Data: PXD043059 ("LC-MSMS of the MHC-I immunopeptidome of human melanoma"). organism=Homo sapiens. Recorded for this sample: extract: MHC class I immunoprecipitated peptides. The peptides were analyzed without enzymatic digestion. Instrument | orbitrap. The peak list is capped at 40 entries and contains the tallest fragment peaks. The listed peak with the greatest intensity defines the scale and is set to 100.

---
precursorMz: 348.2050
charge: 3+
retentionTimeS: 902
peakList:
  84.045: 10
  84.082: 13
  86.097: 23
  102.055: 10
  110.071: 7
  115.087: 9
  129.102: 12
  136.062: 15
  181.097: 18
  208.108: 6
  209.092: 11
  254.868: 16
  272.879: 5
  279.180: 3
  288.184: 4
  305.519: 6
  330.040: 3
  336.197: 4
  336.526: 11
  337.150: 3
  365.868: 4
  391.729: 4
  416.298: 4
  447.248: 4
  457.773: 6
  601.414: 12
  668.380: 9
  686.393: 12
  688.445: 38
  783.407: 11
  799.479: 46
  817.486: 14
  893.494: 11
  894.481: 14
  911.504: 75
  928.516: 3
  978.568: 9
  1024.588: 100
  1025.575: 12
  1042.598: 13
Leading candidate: QPESGKRKL
Est. probability: 0.99
Molecular formula: C44H79N15O14; Monoisotopic mass: 1041.5931 Da; Mass error: +0.1 ppm; Share of listed intensity explained: 56%; Cleavages seen: 7 of 8; Protein match: Protein phosphatase 1G (PPM1G, O15355); Protein positions: 514-522; Organism: Homo sapiens; Observed mass: 1041.593 Da; Residues the ladder does not order: G5-K6
Annotation:
* 84.045 = E-H2O immonium
* 84.082 = K-NH3 immonium
* 86.097 = L/I immonium
* 102.055 = E immonium
* 208.108 = b2-H2O
* 209.092 = b2-NH3
* 305.519 = y8^3
* 337.150 = b3-H2O
* 416.298 = y3
* 447.248 = b8-H2O^2
* 457.773 = y8^2
* 601.414 = y5
* 688.445 = y6
* 783.407 = b7
* 799.479 = y7-H2O
* 817.486 = y7
* 893.494 = b8-H2O
* 894.481 = b8-NH3
* 911.504 = b8
* 1042.598 = prec